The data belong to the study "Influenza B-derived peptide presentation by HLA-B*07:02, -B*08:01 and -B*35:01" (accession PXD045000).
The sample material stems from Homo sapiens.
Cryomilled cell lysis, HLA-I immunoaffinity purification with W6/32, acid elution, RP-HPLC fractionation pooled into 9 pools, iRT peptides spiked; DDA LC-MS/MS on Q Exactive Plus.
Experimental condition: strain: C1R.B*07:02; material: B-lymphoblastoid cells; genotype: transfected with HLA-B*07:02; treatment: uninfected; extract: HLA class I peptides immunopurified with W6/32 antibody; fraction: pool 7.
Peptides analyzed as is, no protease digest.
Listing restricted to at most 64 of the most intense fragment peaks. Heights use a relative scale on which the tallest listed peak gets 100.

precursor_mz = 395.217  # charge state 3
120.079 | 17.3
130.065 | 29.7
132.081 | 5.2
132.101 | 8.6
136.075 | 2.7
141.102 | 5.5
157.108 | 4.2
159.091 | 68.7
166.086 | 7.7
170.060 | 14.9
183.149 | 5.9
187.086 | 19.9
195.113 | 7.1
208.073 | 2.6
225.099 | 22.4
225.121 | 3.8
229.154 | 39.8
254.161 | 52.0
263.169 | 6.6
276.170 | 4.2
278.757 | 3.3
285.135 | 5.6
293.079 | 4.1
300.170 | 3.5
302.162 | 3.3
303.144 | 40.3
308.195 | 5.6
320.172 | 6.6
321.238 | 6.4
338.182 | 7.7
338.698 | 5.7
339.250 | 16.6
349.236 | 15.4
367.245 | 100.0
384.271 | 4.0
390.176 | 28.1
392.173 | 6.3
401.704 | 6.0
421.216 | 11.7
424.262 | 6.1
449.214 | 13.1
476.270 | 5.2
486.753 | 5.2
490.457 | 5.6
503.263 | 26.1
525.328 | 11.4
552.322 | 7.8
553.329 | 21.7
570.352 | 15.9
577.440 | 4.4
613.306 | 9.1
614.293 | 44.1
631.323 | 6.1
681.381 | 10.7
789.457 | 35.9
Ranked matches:
#1 RPIWQLSHF (confidence 99%)
PTMs: none
Calculated mass: 1182.6298 Da
Matched intensity: 62%
Bonds covered: 7 of 8
Measured neutral mass: 1182.629 Da
Order taken from the database: R1-P2
Ion assignments:
120.079 | 17.3 = imm(F)
130.065 | 29.7 = n/a
132.081 | 5.2 = n/a
132.101 | 8.6 = n/a
136.075 | 2.7 = n/a
141.102 | 5.5 = n/a
157.108 | 4.2 = n/a
159.091 | 68.7 = imm(W)
166.086 | 7.7 = y1
170.060 | 14.9 = n/a
183.149 | 5.9 = n/a
187.086 | 19.9 = n/a
195.113 | 7.1 = n/a
208.073 | 2.6 = n/a
225.099 | 22.4 = internal-SH
225.121 | 3.8 = n/a
229.154 | 39.8 = n/a
254.161 | 52.0 = b2
263.169 | 6.6 = n/a
276.170 | 4.2 = n/a
278.757 | 3.3 = n/a
285.135 | 5.6 = y2-H2O
293.079 | 4.1 = n/a
300.170 | 3.5 = internal-IW
302.162 | 3.3 = n/a
303.144 | 40.3 = y2
308.195 | 5.6 = n/a
320.172 | 6.6 = internal-LSH-H2O
321.238 | 6.4 = n/a
338.182 | 7.7 = internal-LSH
338.698 | 5.7 = n/a
339.250 | 16.6 = a3
349.236 | 15.4 = b3-H2O
367.245 | 100.0 = b3
384.271 | 4.0 = n/a
390.176 | 28.1 = y3
392.173 | 6.3 = n/a
401.704 | 6.0 = n/a
421.216 | 11.7 = n/a
424.262 | 6.1 = n/a
449.214 | 13.1 = n/a
476.270 | 5.2 = n/a
486.753 | 5.2 = n/a
490.457 | 5.6 = n/a
503.263 | 26.1 = y4
525.328 | 11.4 = a4
552.322 | 7.8 = n/a
553.329 | 21.7 = b4
570.352 | 15.9 = n/a
577.440 | 4.4 = n/a
613.306 | 9.1 = y5-H2O
614.293 | 44.1 = y5-NH3
631.323 | 6.1 = y5
681.381 | 10.7 = b5
789.457 | 35.9 = n/a